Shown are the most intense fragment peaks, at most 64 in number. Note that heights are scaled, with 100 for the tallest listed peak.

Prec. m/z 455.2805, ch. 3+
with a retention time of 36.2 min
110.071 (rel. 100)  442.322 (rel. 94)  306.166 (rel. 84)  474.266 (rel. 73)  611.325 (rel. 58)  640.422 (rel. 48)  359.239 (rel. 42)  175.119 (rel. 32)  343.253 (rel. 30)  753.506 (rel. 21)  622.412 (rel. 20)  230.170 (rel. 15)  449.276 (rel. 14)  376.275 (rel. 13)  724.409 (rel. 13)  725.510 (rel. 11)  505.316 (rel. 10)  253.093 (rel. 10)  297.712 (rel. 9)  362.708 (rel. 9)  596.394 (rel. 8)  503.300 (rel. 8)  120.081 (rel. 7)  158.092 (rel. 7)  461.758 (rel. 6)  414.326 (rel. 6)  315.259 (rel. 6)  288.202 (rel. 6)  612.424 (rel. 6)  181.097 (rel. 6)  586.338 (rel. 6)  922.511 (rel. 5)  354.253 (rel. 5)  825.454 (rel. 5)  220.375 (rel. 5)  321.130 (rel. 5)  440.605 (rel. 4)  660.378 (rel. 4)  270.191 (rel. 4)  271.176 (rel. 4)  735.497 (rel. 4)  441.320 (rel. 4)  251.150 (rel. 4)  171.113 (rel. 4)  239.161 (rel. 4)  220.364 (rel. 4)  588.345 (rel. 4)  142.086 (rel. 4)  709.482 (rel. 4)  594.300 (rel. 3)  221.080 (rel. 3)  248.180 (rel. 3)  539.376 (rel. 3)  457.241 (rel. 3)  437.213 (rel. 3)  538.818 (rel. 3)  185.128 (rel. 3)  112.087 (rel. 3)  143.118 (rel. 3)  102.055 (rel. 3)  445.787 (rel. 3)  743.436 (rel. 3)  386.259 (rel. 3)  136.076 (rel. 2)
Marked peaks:
110.071,imm H
112.087,imm R-NH3
158.092,y1-NH3
175.119,y1
185.128,internal-AL
230.170,tag ion
251.150,internal-LH
253.093,internal-HD
270.191,y2-H2O
271.176,y2-NH3
288.202,y2
306.166,y5^2
315.259,a1
343.253,b1
359.239,y3
362.708,y6^2
414.326,a2
437.213,internal-LHDA
442.322,b2
445.787,b6^2
449.276,precursor-H2O^3
457.241,y4-NH3
461.758,y8^2
474.266,y4
503.300,b7^2
538.818,b8^2
539.376,b3
594.300,y5-NH3
611.325,y5
612.424,a4
622.412,b4-H2O
640.422,b4
724.409,y6
725.510,a5
735.497,b5-H2O
753.506,b5
825.454,y7
922.511,y8
First choice: [TMT6plex]-LVPTLHDALR 99%
PTMs: a TMT 6/10/11-plex tag on the N-terminus; Monoisotopic mass: 1362.8186 Da; Precursor error: +0.8 ppm; Explained intensity: 85%; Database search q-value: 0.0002; Observed mass: 1362.820 Da; Order not shown by the fragments: none

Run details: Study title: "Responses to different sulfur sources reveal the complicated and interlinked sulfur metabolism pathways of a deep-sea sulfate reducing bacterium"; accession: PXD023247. Sample: Oceanidesulfovibrio marinus. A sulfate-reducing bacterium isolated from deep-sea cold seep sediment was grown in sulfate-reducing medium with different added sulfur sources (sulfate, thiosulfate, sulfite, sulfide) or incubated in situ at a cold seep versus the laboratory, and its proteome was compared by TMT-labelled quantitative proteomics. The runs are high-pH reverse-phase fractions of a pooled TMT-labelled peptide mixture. The sample: run type: fraction series; strain: CS1; material: cells. Enzyme used for proteolysis: trypsin. Instrument: Q Exactive Plus, HCD.